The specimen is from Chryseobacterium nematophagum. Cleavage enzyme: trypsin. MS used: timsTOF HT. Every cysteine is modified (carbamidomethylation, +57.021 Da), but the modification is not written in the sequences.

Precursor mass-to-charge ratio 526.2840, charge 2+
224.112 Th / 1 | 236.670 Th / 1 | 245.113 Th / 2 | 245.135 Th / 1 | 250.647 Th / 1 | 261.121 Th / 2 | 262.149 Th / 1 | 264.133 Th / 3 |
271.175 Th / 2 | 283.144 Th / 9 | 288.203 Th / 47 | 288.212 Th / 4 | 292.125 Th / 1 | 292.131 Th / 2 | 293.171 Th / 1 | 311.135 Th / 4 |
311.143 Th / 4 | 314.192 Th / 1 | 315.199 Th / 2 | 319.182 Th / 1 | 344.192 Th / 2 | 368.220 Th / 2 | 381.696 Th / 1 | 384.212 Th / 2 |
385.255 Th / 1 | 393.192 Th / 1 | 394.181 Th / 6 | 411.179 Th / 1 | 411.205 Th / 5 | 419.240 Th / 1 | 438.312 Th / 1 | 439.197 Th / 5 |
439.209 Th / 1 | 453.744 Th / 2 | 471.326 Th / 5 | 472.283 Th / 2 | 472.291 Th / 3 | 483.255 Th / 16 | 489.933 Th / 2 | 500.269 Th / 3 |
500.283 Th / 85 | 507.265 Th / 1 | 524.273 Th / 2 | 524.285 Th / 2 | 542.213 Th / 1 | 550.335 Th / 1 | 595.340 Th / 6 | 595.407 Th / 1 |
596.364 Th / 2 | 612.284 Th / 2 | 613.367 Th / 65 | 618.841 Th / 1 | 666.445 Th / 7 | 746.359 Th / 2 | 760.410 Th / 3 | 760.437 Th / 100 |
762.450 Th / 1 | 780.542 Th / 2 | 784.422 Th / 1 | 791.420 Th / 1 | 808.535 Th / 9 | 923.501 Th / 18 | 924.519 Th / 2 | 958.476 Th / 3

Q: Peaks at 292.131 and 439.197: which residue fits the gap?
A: The step is 147.066; phenylalanine (F) has residue mass 147.068 and matches it.

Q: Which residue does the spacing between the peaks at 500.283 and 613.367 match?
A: Gap 113.084: leucine or isoleucine (L/I), residue mass 113.084.

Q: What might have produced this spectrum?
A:
#1 GAYFLPDIR - 99%

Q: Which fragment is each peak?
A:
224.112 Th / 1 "none" | 236.670 Th / 1 "none" | 245.113 Th / 2 "none" | 245.135 Th / 1 "none" | 250.647 Th / 1 "y4²⁺" | 261.121 Th / 2 "none" | 262.149 Th / 1 "none" | 264.133 Th / 3 "a3" |
271.175 Th / 2 "y2-NH3" | 283.144 Th / 9 "none" | 288.203 Th / 47 "y2" | 288.212 Th / 4 "none" | 292.125 Th / 1 "none" | 292.131 Th / 2 "b3" | 293.171 Th / 1 "none" | 311.135 Th / 4 "none" |
311.143 Th / 4 "none" | 314.192 Th / 1 "none" | 315.199 Th / 2 "none" | 319.182 Th / 1 "none" | 344.192 Th / 2 "none" | 368.220 Th / 2 "none" | 381.696 Th / 1 "none" | 384.212 Th / 2 "none" |
385.255 Th / 1 "none" | 393.192 Th / 1 "none" | 394.181 Th / 6 "none" | 411.179 Th / 1 "none" | 411.205 Th / 5 "a4" | 419.240 Th / 1 "none" | 438.312 Th / 1 "none" | 439.197 Th / 5 "b4" |
439.209 Th / 1 "none" | 453.744 Th / 2 "y7-NH3²⁺" | 471.326 Th / 5 "none" | 472.283 Th / 2 "none" | 472.291 Th / 3 "none" | 483.255 Th / 16 "y4-NH3" | 489.933 Th / 2 "none" | 500.269 Th / 3 "none" |
500.283 Th / 85 "y4" | 507.265 Th / 1 "none" | 524.273 Th / 2 "none" | 524.285 Th / 2 "none" | 542.213 Th / 1 "none" | 550.335 Th / 1 "none" | 595.340 Th / 6 "none" | 595.407 Th / 1 "none" |
596.364 Th / 2 "none" | 612.284 Th / 2 "none" | 613.367 Th / 65 "y5" | 618.841 Th / 1 "none" | 666.445 Th / 7 "none" | 746.359 Th / 2 "b7-H2O" | 760.410 Th / 3 "none" | 760.437 Th / 100 "y6" |
762.450 Th / 1 "none" | 780.542 Th / 2 "none" | 784.422 Th / 1 "none" | 791.420 Th / 1 "none" | 808.535 Th / 9 "none" | 923.501 Th / 18 "y7" | 924.519 Th / 2 "none" | 958.476 Th / 3 "none"

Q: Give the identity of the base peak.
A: Ion: y6. m/z: 760.437. Corresponds to the last 6 residues (FLPDIR), charge 1+.

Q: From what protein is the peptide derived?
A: Porin (D1632_07100, A0A3M7L9D2), residues 295 to 303.

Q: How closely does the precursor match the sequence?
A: theoretical_mz=526.2822; error=+3.4 ppm.